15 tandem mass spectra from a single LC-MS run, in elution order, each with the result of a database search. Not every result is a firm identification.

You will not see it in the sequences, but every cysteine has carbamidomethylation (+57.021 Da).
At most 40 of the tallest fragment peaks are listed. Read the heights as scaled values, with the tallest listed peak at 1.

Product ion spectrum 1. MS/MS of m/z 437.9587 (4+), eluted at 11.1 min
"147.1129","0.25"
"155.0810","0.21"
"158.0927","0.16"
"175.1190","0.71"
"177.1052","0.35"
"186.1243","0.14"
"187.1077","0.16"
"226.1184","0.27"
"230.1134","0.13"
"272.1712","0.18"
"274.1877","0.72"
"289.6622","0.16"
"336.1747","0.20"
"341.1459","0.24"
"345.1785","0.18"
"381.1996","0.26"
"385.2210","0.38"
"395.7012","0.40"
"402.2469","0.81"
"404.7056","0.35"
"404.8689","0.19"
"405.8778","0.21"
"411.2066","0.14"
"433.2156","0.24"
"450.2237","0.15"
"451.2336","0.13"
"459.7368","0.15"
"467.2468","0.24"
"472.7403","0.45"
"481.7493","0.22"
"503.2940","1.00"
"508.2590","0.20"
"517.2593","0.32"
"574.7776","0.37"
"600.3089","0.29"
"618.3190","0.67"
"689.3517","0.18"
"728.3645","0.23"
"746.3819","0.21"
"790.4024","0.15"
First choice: RSHS(+79.97)KETPGADTQVR
Confidence: 0.70
Other possibilities: RSHSKET(+79.97)PGADTQVR (confidence 0.25); RS(+79.97)HSKETPGADTQVR (confidence 0.05)
Protein: Voltage-dependent N-type calcium channel subunit alpha-1B (Cacna1b, O55017)
Position in protein: 889-903
Fragment annotation for the first candidate: 503.2940 (y(4)), 402.2469 (y(3)), 274.1877 (y(2)), 175.1190 (y(1)), 618.3190 (y(5)), 472.7403 (y(9)++), 385.2210 (y(3)-NH3), 574.7776 (b(11)-H3PO4++), 404.7056 (b(7)-H3PO4++), 517.2593 (b(10)-H3PO4++), 600.3089 (y(5)-H2O), 226.1184 (int PGA), 381.1996 (b(3)), 341.1459 (int PGAD), 728.3645 (y(7)-H2O), 481.7493 (b(9)-H3PO4++), 155.0810 (int PG), 746.3819 (y(7)), 336.1747 (y(6)-H2O++), 689.3517 (y(6)), 345.1785 (y(6)++), 158.0927 (y(1)-NH3), 289.6622 (b(5)-H3PO4++), 450.2237 (b(4)-H3PO4), 230.1134 (int TQ)

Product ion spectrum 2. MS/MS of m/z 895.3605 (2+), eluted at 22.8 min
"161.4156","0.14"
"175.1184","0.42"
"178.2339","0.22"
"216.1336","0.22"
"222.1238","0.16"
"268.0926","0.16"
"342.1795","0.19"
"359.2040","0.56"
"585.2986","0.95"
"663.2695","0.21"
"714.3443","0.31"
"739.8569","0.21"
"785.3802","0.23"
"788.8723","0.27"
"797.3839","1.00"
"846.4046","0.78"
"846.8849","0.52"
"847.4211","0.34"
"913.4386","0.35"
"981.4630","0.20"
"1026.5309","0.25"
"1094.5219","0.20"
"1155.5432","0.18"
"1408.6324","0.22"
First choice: KGS(+79.97)S(+79.97)DELQAEPEPSR
Confidence: 0.99
Other possibilities: nothing close
Calculated monoisotopic mass: 1788.6969 Da
Backbone bonds with an ion: 7 of 14
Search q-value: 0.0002
Protein: Discs large MAGUK scaffold protein 1 (Dlg1, D3Z3B8)
Position in protein: 38-52
Order not fixed by the main ion series: K1-E6, P11-E12, P13-S14
Fragment annotation: 585.2986 (y(5)), 359.2040 (y(3)), 175.1184 (y(1)), 913.4386 (y(8)), 714.3443 (y(6)), 1026.5309 (y(9)), 785.3802 (y(7)), 342.1795 (y(3)-NH3)

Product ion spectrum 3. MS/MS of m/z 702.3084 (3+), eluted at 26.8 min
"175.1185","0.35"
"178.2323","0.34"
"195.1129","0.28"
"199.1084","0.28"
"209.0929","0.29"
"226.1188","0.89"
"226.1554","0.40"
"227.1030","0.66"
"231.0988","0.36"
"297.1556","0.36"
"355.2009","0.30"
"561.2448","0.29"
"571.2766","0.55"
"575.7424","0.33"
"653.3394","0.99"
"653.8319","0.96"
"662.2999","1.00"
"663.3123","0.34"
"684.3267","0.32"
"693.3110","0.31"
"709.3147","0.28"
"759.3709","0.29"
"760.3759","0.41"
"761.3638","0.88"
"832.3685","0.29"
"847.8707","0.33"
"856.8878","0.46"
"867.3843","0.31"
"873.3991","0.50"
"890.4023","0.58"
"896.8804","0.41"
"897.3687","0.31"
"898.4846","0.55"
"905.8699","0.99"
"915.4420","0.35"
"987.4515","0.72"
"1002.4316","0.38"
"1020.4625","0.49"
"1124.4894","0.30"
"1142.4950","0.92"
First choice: KSEGS(+79.97)PPPEEPEVTECPR
Confidence: 0.80
Other possibilities: KS(+79.97)EGSPPPEEPEVTECPR (confidence 0.10)
Protein: Signal-induced proliferation-associated 1-like protein 2 (Sipa1l2, Q80TE4)
Position in protein: 1402-1419
Fragment annotation for the first candidate: 662.2999 (y(5)), 761.3638 (y(6)), 987.4515 (y(8)), 890.4023 (y(7)), 1020.4625 (b(10)-H3PO4), 175.1185 (y(1)), 561.2448 (y(4)), 199.1084 (b(2)-NH3)

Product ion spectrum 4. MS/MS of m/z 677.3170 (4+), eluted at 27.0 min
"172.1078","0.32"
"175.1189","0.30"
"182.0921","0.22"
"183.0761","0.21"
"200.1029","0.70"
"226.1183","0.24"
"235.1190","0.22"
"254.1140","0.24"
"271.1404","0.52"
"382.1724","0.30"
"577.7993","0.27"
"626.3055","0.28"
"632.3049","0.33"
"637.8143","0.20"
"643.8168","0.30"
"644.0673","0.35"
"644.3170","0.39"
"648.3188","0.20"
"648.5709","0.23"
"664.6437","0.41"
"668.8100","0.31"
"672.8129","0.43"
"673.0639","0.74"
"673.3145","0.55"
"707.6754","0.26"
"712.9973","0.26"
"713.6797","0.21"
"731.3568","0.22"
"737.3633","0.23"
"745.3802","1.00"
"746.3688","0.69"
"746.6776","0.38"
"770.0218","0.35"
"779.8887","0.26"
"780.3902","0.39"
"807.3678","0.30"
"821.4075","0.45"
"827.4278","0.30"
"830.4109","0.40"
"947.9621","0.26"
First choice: QAAQATGSPHTS(+79.97)PTHGGGRPMPMPVR
Confidence: 0.85
Other possibilities: nothing close
Calculated monoisotopic mass: 2705.2316 Da
Backbone bonds with an ion: 8 of 25
Order not fixed by the main ion series: Q1-A2, A5-S8, P9-S12, P13-H15, G16-R19, P20-V25
Fragment annotation: 745.3802 (y(14)++), 673.0639 (p-NH3++++), 200.1029 (b(2)), 673.3145 (p-NH3++++ isotope), 271.1404 (b(3)), 672.8129 (p-H2O++++), 664.6437 (y(18)+++), 830.4109 (y(16)-H3PO4++), 780.3902 (y(15)-H3PO4++ isotope), 770.0218 (y(22)+++), 172.1078 (a(2)), 382.1724 (b(4)-NH3), 175.1189 (y(1)), 827.4278 (y(7)), 577.7993 (y(11)++), 779.8887 (y(15)-H3PO4++), 254.1140 (b(3)-NH3), 235.1190 (int PH), 182.0921 (b(2)-H2O), 183.0761 (b(2)-NH3), 637.8143 (y(12)-NH3++)

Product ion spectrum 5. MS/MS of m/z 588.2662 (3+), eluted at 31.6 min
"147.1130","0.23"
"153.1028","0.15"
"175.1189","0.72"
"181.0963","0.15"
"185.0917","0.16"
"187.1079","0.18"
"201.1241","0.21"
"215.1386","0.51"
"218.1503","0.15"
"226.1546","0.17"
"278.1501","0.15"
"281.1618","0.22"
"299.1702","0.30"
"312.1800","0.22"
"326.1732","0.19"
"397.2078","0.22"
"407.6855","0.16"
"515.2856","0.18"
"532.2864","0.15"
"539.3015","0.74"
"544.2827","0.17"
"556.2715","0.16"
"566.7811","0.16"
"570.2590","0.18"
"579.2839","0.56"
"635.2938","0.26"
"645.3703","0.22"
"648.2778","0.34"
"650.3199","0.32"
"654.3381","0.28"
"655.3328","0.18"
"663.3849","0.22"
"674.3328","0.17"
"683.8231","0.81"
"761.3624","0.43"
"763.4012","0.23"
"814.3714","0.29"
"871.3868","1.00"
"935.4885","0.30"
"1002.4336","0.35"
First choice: KS(+79.97)TPPGLMGCDNIHR
Confidence: 0.50
Other possibilities: KST(+79.97)PPGLMGCDNIHR (confidence 0.45)
Protein: Rho GTPase activating protein 32 (Arhgap32, S4R2G6)
Position in protein: 68-82
Fragment annotation for the first candidate: 871.3868 (y(7)), 683.8231 (y(12)++), 539.3015 (y(4)), 175.1189 (y(1)), 761.3624 (b(7)), 1002.4336 (y(8)), 648.2778 (b(6)), 299.1702 (b(3)-H3PO4), 814.3714 (y(6)), 654.3381 (y(5)), 635.2938 (y(11)++), 312.1800 (y(2)), 663.3849 (b(7)-H3PO4), 407.6855 (y(6)++)

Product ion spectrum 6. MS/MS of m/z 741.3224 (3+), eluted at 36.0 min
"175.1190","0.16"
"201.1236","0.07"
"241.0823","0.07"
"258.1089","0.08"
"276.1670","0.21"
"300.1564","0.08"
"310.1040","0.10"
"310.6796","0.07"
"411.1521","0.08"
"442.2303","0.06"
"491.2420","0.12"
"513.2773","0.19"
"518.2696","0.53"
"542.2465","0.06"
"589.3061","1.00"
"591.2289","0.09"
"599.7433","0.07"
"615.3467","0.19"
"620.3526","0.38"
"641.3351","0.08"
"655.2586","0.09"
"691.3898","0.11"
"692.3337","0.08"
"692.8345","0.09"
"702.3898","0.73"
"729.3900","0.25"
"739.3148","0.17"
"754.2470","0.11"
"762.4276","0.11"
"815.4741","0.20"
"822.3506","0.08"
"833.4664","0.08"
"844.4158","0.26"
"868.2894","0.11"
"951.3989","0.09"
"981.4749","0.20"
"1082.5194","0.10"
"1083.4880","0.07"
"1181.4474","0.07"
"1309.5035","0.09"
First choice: S(+79.97)RTSVQT(+79.97)EDDQLIAGQSAR
Confidence: 0.40
Other possibilities: SRTS(+79.97)VQT(+79.97)EDDQLIAGQSAR (confidence 0.35); SRT(+79.97)SVQT(+79.97)EDDQLIAGQSAR (confidence 0.20)
Fragment annotation for the first candidate: 589.3061 (y(6)), 702.3898 (y(7)), 518.2696 (y(5)), 815.4741 (y(8)), 513.2773 (b(5)-H3PO4), 739.3148 (b(6)), 175.1190 (y(1)), 1309.5035 (b(11)-H3PO4), 591.2289 (b(10)-H3PO4++), 951.3989 (b(8)-H3PO4), 655.2586 (b(11)-H3PO4++), 822.3506 (b(7)-H3PO4), 641.3351 (b(6)-H3PO4), 1181.4474 (b(10)-H3PO4)

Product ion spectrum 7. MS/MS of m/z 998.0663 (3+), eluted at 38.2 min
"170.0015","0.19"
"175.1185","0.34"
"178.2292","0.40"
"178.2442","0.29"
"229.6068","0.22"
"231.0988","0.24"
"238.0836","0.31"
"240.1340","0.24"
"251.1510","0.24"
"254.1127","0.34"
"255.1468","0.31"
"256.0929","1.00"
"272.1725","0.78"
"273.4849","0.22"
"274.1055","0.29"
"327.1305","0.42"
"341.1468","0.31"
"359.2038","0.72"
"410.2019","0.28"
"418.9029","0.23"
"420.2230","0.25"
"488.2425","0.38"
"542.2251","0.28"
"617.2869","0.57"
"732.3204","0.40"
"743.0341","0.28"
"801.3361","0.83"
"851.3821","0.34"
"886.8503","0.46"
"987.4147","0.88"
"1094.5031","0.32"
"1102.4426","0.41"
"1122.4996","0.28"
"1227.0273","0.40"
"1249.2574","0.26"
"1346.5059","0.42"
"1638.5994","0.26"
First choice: DGTAPPPQSPSSPGSGQDEDWS(+79.97)DEESPR
Confidence: 0.99
Other possibilities: nothing close
Calculated monoisotopic mass: 2991.1680 Da
Backbone bonds with an ion: 9 of 27
Protein: Protein kinase C and casein kinase II substrate protein 3 (Pacsin3, Q99JB8)
Position in protein: 333-360
Order not fixed by the main ion series: D1-T3, A4-S9, P10-S12, P13-S22
Fragment annotation: 256.0929 (b(3)-H2O), 987.4147 (y(8)-H3PO4), 801.3361 (y(7)-H3PO4), 272.1725 (y(2)), 359.2038 (y(3)), 617.2869 (y(5)), 886.8503 (y(16)-H3PO4++), 327.1305 (b(4)-H2O), 1346.5059 (y(11)-H3PO4), 1102.4426 (y(9)-H3PO4), 732.3204 (y(6)), 1227.0273 (y(23)-H3PO4++), 488.2425 (y(4)), 851.3821 (b(9)), 175.1185 (y(1)), 1094.5031 (a(12)), 255.1468 (y(2)-NH3), 274.1055 (b(3)), 410.2019 (int PPQS), 1122.4996 (b(12)), 420.2230 (int PPPQ)

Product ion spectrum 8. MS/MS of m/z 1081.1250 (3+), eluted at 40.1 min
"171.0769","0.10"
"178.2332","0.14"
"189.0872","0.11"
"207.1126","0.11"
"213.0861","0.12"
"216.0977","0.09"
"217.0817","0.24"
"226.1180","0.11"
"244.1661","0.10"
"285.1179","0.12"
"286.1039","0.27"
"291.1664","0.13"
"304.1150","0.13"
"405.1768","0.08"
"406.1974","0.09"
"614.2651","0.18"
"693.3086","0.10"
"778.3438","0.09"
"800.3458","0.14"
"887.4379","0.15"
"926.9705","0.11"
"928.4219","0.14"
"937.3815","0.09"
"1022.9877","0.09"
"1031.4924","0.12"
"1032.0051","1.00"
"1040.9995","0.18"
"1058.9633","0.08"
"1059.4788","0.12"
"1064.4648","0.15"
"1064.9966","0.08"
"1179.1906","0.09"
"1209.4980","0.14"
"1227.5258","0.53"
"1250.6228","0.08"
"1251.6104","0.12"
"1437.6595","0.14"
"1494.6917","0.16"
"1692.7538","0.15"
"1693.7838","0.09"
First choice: TDSFSNTASSPDATS(+79.97)PTGPLPSDQHQEDSGK
Confidence: 0.40
Other possibilities: TDSFSNTASS(+79.97)PDATSPTGPLPSDQHQEDSGK (confidence 0.30); TDSFSNTASSPDAT(+79.97)SPTGPLPSDQHQEDSGK (confidence 0.05); TDSFSNTAS(+79.97)SPDATSPTGPLPSDQHQEDSGK (confidence 0.05)
Protein: Rho GTPase-activating protein 25 (Arhgap25, Q8BYW1)
Position in protein: 394-424
Fragment annotation for the first candidate: 1227.5258 (y(11)), 286.1039 (b(3)-H2O), 217.0817 (b(2)), 614.2651 (y(11)++), 1494.6917 (y(14)), 1692.7538 (y(16)), 1209.4980 (y(23)++), 800.3458 (y(7)), 928.4219 (y(8)), 1437.6595 (y(13)), 304.1150 (b(3)), 291.1664 (y(3)), 213.0861 (int PD), 189.0872 (a(2)), 406.1974 (y(4)), 216.0977 (int NT)

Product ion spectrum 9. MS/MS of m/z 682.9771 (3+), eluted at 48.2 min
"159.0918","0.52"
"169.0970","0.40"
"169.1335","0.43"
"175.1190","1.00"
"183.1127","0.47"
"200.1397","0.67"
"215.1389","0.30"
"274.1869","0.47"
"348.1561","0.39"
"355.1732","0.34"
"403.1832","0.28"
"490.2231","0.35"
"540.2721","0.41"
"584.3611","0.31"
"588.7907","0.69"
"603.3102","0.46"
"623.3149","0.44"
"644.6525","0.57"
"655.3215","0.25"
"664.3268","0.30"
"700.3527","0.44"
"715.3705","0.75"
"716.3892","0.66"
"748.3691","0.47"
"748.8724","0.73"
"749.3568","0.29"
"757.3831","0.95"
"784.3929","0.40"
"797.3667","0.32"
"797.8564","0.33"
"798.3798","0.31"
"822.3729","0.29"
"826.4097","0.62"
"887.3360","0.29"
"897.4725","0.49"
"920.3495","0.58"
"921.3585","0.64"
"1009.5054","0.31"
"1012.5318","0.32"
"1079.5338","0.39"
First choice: QVNSTSSPS(+79.97)PEHLLAEDR
Confidence: 0.75
Other possibilities: nothing close
Fragment annotation: 175.1190 (y(1)), 200.1397 (a(2)), 716.3892 (y(6)), 603.3102 (y(5)), 623.3149 (y(11)-H3PO4++), 540.2721 (y(9)++), 1079.5338 (y(9)), 490.2231 (y(4))

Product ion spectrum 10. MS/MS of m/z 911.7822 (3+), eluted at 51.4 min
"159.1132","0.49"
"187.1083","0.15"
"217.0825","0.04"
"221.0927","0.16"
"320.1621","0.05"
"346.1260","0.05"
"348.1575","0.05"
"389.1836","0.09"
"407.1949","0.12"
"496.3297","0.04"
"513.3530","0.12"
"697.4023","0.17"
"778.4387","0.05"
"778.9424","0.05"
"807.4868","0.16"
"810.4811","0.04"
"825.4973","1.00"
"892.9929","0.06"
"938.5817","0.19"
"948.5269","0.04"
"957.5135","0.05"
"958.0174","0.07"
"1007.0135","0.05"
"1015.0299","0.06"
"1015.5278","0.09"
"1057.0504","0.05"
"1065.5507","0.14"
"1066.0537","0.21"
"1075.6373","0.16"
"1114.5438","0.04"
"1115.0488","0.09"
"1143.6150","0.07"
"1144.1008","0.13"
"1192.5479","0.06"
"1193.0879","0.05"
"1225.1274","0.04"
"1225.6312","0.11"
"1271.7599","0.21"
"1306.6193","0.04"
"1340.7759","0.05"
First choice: SVYGVTDETQSQS(+79.97)PVHIPSQPIRK
Confidence: 0.90
Other possibilities: SVYGVTDETQS(+79.97)QSPVHIPSQPIRK (confidence 0.10)
Calculated monoisotopic mass: 2732.3171 Da
Backbone bonds with an ion: 8 of 23
Protein: Regulator of G-protein signaling 6 (Rgs6, Q9Z2H2)
Position in protein: 232-255
Order not fixed by the main ion series: S1-V2, Y3-G4, T6-S13, P14-V15, P18-Q20, P21-K24
Fragment annotation for the first candidate: 825.4973 (y(7)), 159.1132 (a(2)), 1066.0537 (y(19)-H3PO4++ isotope), 1271.7599 (y(11)), 938.5817 (y(8)), 807.4868 (y(7)-H2O), 221.0927 (int YG), 1075.6373 (y(9)), 187.1083 (b(2)), 1065.5507 (y(19)-H3PO4++), 407.1949 (b(4)), 513.3530 (y(4)), 1115.0488 (y(19)++ isotope), 389.1836 (b(4)-H2O), 1015.5278 (y(18)-H3PO4++ isotope), 958.0174 (y(17)-H3PO4++ isotope), 892.9929 (y(16)-H3PO4++), 1015.0299 (y(18)-H3PO4++), 778.9424 (y(14)-H3PO4++ isotope), 957.5135 (y(17)-H3PO4++), 320.1621 (int VYG), 346.1260 (int TDE), 1340.7759 (y(12)-H3PO4), 778.4387 (y(14)-H3PO4++), 1114.5438 (y(19)++), 496.3297 (y(4)-NH3), 217.0825 (int TD), 1225.1274 (y(22)-H3PO4++)

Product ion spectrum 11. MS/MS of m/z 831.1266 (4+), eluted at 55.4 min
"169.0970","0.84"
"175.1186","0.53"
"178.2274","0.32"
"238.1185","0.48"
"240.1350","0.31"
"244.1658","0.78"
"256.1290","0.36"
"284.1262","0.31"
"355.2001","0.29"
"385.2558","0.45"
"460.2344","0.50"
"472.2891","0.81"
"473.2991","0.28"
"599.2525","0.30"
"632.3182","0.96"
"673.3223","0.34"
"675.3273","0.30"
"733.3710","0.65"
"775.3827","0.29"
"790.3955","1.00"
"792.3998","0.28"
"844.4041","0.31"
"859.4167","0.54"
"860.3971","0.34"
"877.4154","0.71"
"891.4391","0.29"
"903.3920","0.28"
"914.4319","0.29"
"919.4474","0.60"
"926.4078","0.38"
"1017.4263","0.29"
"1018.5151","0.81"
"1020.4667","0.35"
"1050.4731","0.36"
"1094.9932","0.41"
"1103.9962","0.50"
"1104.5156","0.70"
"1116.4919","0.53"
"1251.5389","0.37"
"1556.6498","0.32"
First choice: SKKYS(+79.97)DVEVPASVTGHSFASDGDSGTCSPLR
Confidence: 0.55
Other possibilities: S(+79.97)KKYSDVEVPASVTGHSFASDGDSGTCSPLR (confidence 0.30)
Protein: Alpha-adducin (Add1, Q9QYC0)
Position in protein: 404-434
Fragment annotation for the first candidate: 790.3955 (y(7)), 632.3182 (y(5)), 169.0970 (int PA), 1018.5151 (b(9)-H3PO4), 472.2891 (y(4)), 877.4154 (y(8)), 733.3710 (y(6)), 919.4474 (b(8)-H3PO4), 859.4167 (y(8)-H2O), 1116.4919 (b(9)), 175.1186 (y(1)), 460.2344 (b(8)-H3PO4++), 238.1185 (int PAS-H2O), 385.2558 (y(3)), 1094.9932 (y(22)-NH3++), 926.4078 (y(18)++), 1251.5389 (y(12)), 256.1290 (int PAS), 860.3971 (y(8)-NH3), 1556.6498 (y(15)), 355.2001 (int VPAS), 1017.4263 (b(8))

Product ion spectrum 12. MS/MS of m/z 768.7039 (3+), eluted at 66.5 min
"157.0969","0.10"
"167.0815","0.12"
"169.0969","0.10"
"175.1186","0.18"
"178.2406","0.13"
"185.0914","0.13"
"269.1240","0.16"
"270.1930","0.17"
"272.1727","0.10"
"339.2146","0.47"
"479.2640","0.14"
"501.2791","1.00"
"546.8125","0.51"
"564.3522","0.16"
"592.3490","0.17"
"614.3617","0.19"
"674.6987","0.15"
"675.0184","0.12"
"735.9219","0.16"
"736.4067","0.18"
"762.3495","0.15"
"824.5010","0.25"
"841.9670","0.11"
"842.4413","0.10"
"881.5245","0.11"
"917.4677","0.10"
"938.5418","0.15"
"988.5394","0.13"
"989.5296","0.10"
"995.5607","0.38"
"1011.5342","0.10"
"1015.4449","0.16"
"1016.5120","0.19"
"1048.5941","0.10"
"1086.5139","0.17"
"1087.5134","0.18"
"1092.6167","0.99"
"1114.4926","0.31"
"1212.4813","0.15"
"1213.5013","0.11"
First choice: RLS(+79.97)PPGGSGS(+79.97)GVPGGGPLLPTAGR
Confidence: 0.45
Other possibilities: RLS(+79.97)PPGGS(+79.97)GSGVPGGGPLLPTAGR (confidence 0.40)
Protein: Neuroligin-2 (Nlgn2, Q69ZK9)
Position in protein: 712-735
Fragment annotation for the first candidate: 501.2791 (y(5)), 1092.6167 (y(12)), 546.8125 (y(12)++), 339.2146 (b(3)-H3PO4), 995.5607 (y(11)), 824.5010 (y(8)), 1016.5120 (b(23)-H3PO4++), 614.3617 (y(6)), 175.1186 (y(1)), 270.1930 (b(2)), 1015.4449 (b(11)-H3PO4), 269.1240 (int PGGG), 938.5418 (y(10)), 1212.4813 (b(12)), 479.2640 (int PGGGPL), 881.5245 (y(9)), 157.0969 (int GV)

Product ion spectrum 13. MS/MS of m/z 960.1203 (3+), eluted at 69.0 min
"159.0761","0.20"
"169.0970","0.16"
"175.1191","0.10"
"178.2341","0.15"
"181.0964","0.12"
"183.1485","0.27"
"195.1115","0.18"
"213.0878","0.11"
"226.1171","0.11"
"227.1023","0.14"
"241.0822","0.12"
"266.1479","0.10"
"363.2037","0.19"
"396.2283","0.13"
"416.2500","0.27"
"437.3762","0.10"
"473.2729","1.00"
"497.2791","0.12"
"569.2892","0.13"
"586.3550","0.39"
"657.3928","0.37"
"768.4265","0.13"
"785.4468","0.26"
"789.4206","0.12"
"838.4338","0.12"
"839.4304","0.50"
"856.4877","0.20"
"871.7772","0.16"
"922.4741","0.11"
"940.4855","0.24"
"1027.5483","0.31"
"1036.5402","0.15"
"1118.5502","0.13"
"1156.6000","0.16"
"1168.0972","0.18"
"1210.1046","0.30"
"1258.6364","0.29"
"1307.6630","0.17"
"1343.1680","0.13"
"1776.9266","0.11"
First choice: SAEPLANT(+79.97)VLASETEEEGNAQALGPTAK
Confidence: 0.50
Other possibilities: SAEPLANTVLAS(+79.97)ETEEEGNAQALGPTAK (confidence 0.25); SAEPLANTVLASET(+79.97)EEEGNAQALGPTAK (confidence 0.15)
Protein: Treacle protein (Tcof1, O08784)
Position in protein: 158-185
Fragment annotation for the first candidate: 473.2729 (y(5)), 586.3550 (y(6)), 657.3928 (y(7)), 1027.5483 (y(11)), 416.2500 (y(4)), 785.4468 (y(8)), 856.4877 (y(9)), 159.0761 (b(2)), 1156.6000 (y(12)), 227.1023 (int EP), 569.2892 (b(6)), 768.4265 (y(8)-NH3)

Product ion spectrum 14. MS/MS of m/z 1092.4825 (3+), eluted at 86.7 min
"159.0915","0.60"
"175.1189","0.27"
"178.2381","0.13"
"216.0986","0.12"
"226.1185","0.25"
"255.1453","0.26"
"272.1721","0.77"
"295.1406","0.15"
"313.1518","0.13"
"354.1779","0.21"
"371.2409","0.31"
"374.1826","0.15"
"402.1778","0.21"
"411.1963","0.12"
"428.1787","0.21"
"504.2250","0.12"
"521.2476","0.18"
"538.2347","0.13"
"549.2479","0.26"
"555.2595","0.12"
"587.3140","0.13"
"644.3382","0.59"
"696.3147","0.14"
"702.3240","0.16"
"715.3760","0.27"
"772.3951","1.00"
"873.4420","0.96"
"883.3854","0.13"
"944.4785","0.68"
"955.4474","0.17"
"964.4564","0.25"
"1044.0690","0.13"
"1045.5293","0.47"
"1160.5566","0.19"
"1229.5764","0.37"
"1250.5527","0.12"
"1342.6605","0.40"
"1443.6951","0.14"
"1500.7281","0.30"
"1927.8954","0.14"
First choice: SGAWFFGSGPQQPSQDGTLS(+79.97)DTATGAGSEVPR
Confidence: 0.99
Other possibilities: nothing close
Calculated monoisotopic mass: 3274.4204 Da
Backbone bonds with an ion: 16 of 31
Protein: Regulating synaptic membrane exocytosis protein 1 (Rims1, Q99NE5)
Position in protein: 198-229
Order not fixed by the main ion series: S1-A3, G7-Q12, P13-S20, S28-E29
Fragment annotation: 772.3951 (y(8)), 873.4420 (y(9)), 272.1721 (y(2)), 944.4785 (y(10)), 159.0915 (W immonium), 644.3382 (y(6)), 1045.5293 (y(11)), 1342.6605 (y(14)-H3PO4), 1229.5764 (y(13)-H3PO4), 371.2409 (y(3)), 1500.7281 (y(16)-H3PO4), 715.3760 (y(7)), 175.1189 (y(1)), 255.1453 (y(2)-NH3), 549.2479 (b(5)), 226.1185 (int PQ), 964.4564 (y(20)-H3PO4++), 402.1778 (b(4)), 354.1779 (int PQQ), 428.1787 (int PSQD), 1160.5566 (y(12)), 521.2476 (a(5)), 374.1826 (a(4)), 295.1406 (int QPS-H2O), 1443.6951 (y(15)-H3PO4), 696.3147 (b(6)), 1927.8954 (y(20)-H3PO4), 313.1518 (int QPS), 587.3140 (y(5)), 216.0986 (b(3)), 411.1963 (int GPQQ), 1250.5527 (b(12))

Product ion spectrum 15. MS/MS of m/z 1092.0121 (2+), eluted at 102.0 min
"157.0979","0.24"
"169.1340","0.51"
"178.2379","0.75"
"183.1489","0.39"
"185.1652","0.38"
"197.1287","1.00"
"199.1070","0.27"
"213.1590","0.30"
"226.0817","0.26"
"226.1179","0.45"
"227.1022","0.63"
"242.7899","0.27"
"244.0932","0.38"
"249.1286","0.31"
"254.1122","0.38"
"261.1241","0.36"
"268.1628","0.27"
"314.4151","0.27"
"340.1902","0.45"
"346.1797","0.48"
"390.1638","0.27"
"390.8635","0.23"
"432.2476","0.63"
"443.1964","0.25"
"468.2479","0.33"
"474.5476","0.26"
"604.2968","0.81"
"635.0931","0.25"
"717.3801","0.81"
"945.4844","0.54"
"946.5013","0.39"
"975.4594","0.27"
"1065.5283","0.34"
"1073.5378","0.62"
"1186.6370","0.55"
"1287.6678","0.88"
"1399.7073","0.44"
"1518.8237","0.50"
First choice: SSSS(+79.97)PELQTLQDILGDLGDK
Confidence: 0.30
Other possibilities: S(+79.97)SSSPELQTLQDILGDLGDK (confidence 0.25); SSS(+79.97)SPELQTLQDILGDLGDK (confidence 0.20); SS(+79.97)SSPELQTLQDILGDLGDK (confidence 0.10)
Protein: Tuberin (Tsc2, Q61037)
Position in protein: 1386-1405
Fragment annotation for the first candidate: 1287.6678 (y(12)), 604.2968 (y(6)), 717.3801 (y(7)), 432.2476 (y(4)), 1073.5378 (y(10)), 1186.6370 (y(11)), 945.4844 (y(9)), 340.1902 (int PEL), 244.0932 (b(3)-H2O), 468.2479 (int PELQ)

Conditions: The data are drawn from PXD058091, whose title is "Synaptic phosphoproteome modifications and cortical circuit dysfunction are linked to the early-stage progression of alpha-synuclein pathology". The sample was sourced from Mus musculus. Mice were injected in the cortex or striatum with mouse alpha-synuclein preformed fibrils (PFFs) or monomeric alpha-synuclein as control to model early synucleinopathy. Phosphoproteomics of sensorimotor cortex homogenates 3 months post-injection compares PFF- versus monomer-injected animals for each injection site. Conditions of this sample: strain: C57; material: sensorimotor cortex homogenate; treatment: monomeric alpha-synuclein (control); time: 3 months post-injection; extract: phosphopeptide enrichment (PolyMAC). The protein sample was treated with trypsin for digestion. The instrument was Orbitrap Fusion Lumos, and the fragmentation method was HCD.